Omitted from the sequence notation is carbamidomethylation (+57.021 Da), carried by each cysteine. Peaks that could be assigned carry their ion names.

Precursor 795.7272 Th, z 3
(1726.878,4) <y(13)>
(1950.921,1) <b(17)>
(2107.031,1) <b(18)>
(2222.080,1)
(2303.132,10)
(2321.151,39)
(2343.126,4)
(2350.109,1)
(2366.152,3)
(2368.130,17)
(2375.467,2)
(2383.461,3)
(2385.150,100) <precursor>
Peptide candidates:
- GGPGKM[+15.9949]DKGEHRQERRDRPY	60%
- other	40%

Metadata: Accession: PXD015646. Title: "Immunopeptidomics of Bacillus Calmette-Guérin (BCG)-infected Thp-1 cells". Experimental condition: organism: Homo sapiens infected with Mycobacterium bovis BCG; strain: THP-1; material: macrophage-like cells (PMA-differentiated); treatment: infection with BCG-GFP; extract: HLA class I-bound peptides (W6/32 immunoprecipitation); fraction: pooled odd HPLC fractions. Enzyme field: none; sample not digested. Spectrometer: Orbitrap Fusion Lumos.